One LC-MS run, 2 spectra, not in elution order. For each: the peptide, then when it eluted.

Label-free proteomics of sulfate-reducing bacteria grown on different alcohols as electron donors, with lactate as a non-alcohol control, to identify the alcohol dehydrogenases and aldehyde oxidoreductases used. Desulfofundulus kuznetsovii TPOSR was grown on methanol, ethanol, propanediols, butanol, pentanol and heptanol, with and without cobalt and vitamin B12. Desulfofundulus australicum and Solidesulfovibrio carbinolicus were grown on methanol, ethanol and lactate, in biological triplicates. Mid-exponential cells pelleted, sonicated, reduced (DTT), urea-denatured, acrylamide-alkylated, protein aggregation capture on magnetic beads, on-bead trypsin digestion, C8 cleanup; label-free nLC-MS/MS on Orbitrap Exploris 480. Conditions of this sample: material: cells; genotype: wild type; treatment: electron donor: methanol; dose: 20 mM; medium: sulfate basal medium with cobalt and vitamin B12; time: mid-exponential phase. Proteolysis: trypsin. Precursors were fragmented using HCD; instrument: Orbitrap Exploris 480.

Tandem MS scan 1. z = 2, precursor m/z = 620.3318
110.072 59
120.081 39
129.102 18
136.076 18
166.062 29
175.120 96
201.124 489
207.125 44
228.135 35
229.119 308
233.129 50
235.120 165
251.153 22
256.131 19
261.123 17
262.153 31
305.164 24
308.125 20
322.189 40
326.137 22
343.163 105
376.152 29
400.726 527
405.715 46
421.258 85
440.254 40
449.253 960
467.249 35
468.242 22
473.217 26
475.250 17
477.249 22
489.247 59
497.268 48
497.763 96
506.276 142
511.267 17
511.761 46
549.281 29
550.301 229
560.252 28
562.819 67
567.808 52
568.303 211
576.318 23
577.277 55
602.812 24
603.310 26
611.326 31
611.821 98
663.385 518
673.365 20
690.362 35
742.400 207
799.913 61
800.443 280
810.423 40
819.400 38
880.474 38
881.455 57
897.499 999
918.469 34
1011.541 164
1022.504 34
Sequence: DLNPHLEVFR
Confidence: 99%
Competing matches: n/a
Fragment annotation: 897.50 y7, 449.25 y7^2, 400.73 y6^2, 663.39 y5, 201.12 a2, 229.12 b2, 800.44 y6, 550.30 y4, 235.12 PH internal, 1011.54 y8, 506.28 y8^2, 343.16 b3, 611.82 parent-NH3^2, 497.76 y8-NH3^2, 175.12 y1, 421.26 y3, 562.82 y9^2, 110.07 immonium H, 577.28 b5, 497.27 y8-H2O^2, 207.13 PH-CO internal, 322.19 y2, 120.08 immonium F, 880.47 y7-NH3, 819.40 b7, 690.36 b6, 228.14 LN internal, 918.47 b8, 611.33 parent-H2O^2, 549.28 a5, 560.25 b5-NH3, 305.16 y2-NH3, 576.32 PHLEV internal, 477.25 PHLE internal, 251.15 HL internal, 326.14 b3-NH3
tR = 31.6 min

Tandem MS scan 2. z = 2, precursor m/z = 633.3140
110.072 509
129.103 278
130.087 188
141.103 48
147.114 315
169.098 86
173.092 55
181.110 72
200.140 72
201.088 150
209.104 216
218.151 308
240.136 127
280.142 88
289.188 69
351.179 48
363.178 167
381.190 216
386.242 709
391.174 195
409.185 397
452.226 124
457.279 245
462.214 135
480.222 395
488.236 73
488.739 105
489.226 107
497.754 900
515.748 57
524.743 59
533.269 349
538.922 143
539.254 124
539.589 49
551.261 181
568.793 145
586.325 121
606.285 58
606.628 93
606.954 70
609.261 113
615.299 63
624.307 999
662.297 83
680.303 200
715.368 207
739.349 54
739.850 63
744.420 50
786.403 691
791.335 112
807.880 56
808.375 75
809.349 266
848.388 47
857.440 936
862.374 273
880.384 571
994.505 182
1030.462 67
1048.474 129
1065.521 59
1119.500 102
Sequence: EAAHAAEEAPAAK
Confidence: 99%
Competing matches: n/a
Fragment annotation: 624.31 parent-H2O^2, 857.44 y9, 497.75 y10^2, 386.24 y4, 786.40 y8, 880.38 b9, 110.07 immonium H, 409.19 b4, 480.22 b5, 533.27 y11^2, 147.11 y1, 218.15 y2, 129.10 y1-H2O, 862.37 b9-H2O, 809.35 b8, 457.28 y5, 381.19 a4, 209.10 AH internal, 715.37 y7, 680.30 b7, 391.17 b4-H2O, 130.09 y1-NH3, 994.51 y10, 551.26 b6, 201.09 b2, 568.79 y12^2, 462.21 b5-H2O, 1048.47 b11, 240.14 APA internal, 452.23 a5, 586.33 y6, 791.34 b8-H2O, 489.23 b10^2, 280.14 AAH internal, 169.10 AP internal, 662.30 b7-H2O, 181.11 AH-CO internal, 200.14 y2-H2O, 289.19 y3, 1030.46 b11-H2O, 524.74 b11^2, 173.09 a2, 141.10 AP-CO internal, 351.18 AAHA internal
tR = 15.3 min